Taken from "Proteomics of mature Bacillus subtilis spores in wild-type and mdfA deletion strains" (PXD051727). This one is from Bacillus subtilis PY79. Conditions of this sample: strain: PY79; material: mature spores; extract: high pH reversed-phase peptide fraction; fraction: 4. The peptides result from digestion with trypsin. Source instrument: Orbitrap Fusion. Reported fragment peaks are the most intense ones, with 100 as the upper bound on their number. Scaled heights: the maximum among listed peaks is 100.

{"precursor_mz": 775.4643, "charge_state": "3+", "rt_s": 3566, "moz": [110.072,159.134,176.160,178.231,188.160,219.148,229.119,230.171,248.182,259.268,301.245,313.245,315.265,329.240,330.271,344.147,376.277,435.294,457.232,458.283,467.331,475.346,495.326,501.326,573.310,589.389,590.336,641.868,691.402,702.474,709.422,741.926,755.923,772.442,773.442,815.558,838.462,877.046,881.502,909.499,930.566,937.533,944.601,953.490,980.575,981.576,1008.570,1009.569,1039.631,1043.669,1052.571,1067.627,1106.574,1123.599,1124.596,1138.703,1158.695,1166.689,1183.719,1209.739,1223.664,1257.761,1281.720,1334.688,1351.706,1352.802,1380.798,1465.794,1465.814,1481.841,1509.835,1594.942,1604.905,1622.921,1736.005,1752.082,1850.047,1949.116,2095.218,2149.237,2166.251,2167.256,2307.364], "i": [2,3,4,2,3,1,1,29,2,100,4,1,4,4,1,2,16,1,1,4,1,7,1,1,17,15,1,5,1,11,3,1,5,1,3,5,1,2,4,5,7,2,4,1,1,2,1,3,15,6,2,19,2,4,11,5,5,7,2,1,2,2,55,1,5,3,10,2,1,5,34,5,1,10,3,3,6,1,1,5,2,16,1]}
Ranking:
#1 [+229.1629]-VEDK[+229.1629]HVDVEIINVK[+229.1629] (0.50)
#2 [+229.1629]-VEDK[+229.1629]HVDVEILNVK[+229.1629] (0.50)
The sequence fits with Ile and with Leu.
Precursor neutral mass: 2323.371 Da
Annotated peaks (first sequence): 110.072 = imm H | 229.119 = int(VE) | 230.171 = cleaved tag | 301.245 = a1 | 329.240 = b1 | 344.147 = int(DVE) | 376.277 = y1 | 457.232 = int(DVEI) | 458.283 = b2 | 467.331 = int(K[+229.1629]H-CO) | 475.346 = y2 | 495.326 = int(K[+229.1629]H) | 573.310 = b3 | 589.389 = y3 | 702.474 = y4 | 709.422 = int(DK[+229.1629]HV) | 815.558 = y5 | 930.566 = b4 | 944.601 = y6 | 1039.631 = a5 | 1043.669 = y7 | 1067.627 = b5 | 1138.703 = a6 | 1158.695 = y8 | 1166.689 = b6 | 1257.761 = y9 | 1281.720 = b7 | 1352.802 = a8 | 1380.798 = b8 | 1481.841 = a9 | 1509.835 = b9 | 1604.905 = b10-H2O | 1622.921 = b10 | 1736.005 = b11 | 1752.082 = y11 | 1850.047 = b12 | 1949.116 = b13